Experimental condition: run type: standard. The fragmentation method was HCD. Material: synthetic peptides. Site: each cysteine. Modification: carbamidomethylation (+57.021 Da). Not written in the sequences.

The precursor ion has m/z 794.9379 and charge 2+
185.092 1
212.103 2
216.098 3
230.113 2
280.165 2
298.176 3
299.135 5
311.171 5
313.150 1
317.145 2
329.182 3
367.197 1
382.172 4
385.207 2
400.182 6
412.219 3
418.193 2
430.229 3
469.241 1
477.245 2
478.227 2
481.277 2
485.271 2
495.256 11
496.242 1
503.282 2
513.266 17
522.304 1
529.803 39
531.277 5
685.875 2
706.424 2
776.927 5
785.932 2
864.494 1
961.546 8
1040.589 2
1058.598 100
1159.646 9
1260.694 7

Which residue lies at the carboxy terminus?
R (arginine).

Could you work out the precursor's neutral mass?
A neutral mass of 1587.861 Da follows from (m/z − 1.00728) × 2.

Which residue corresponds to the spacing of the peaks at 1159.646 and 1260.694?
With a residue mass of 101.048, threonine (T) matches the gap of 101.048.

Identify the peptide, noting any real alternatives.
ISQTTPPGTALYLAR
Reliability: almost certain, 99%
Other contenders: none

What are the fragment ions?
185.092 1 n/a
212.103 2 QT-H2O internal
216.098 3 SQ internal
230.113 2 QT internal
280.165 2 n/a
298.176 3 n/a
299.135 5 SQT-H2O internal
311.171 5 b3-H2O
313.150 1 n/a
317.145 2 SQT internal
329.182 3 b3
367.197 1 n/a
382.172 4 n/a
385.207 2 n/a
400.182 6 n/a
412.219 3 b4-H2O
418.193 2 SQTT internal
430.229 3 b4
469.241 1 n/a
477.245 2 n/a
478.227 2 n/a
481.277 2 y9 2+
485.271 2 n/a
495.256 11 n/a
496.242 1 n/a
503.282 2 a5
513.266 17 b5-H2O
522.304 1 y4
529.803 39 y10 2+
531.277 5 b5
685.875 2 y13-H2O 2+
706.424 2 y6
776.927 5 n/a
785.932 2 precursor-H2O 2+
864.494 1 y8
961.546 8 y9
1040.589 2 y10-H2O
1058.598 100 y10
1159.646 9 y11
1260.694 7 y12